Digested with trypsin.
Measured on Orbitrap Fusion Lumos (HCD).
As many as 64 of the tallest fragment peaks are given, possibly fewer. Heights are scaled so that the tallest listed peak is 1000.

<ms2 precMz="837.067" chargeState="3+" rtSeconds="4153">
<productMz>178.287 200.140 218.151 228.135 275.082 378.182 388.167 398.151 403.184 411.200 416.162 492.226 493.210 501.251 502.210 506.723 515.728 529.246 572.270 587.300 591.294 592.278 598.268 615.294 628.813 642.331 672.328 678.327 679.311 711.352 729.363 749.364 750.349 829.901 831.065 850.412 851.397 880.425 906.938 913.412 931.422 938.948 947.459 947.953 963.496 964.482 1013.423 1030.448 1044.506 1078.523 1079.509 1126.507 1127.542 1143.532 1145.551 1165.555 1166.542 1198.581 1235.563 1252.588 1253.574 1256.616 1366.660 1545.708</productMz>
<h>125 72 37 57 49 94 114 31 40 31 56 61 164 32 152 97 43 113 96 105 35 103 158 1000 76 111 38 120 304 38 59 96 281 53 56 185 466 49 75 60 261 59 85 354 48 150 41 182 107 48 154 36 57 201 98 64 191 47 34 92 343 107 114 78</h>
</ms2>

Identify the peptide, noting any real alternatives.
NLC(+57.02)NIPC(+57.02)SALLSSDITASVN(+0.98)C(+57.02)AK (0.98)

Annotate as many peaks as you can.
a2 (200.14) | y2 (218.15) | b2 (228.14) | internal C(+57.02)N (275.08) | y3 (378.18) | b3 (388.17) | internal LSSD (403.18) | internal PC(+57.02)SA (416.16) | y4 (493.21) | internal LC(+57.02)NI (501.25) | b4 (502.21) | internal PC(+57.02)SAL (529.25) | a5 (587.30) | y5 (592.28) | b5-NH3 (598.27) | b5 (615.29) | internal PC(+57.02)SALL (642.33) | y6 (679.31) | y7 (750.35) | precursor-H2O 3+ (831.07) | y8 (851.40) | y18-H2O 2+ (938.95) | y9-NH3 (947.46) | y18 2+ (947.95) | y9 (964.48) | b9-NH3 (1013.42) | b9 (1030.45) | y10 (1079.51) | b10-NH3 (1126.51) | b10 (1143.53) | y11 (1166.54) | y12-H2O (1235.56) | y12 (1253.57) | b11 (1256.62) | y13 (1366.66) | b14 (1545.71)

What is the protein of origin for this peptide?
Lysozyme C (LYZ, P00698, Gallus gallus), residues 92 to 114.

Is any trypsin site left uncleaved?
None were missed.

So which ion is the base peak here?
The signal at m/z 615.294 corresponds to b5, namely the first 5 residues (NLCNI), charge 1+.

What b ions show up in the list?
b2, b3, b4, b5, b9, b10, b11 and b14.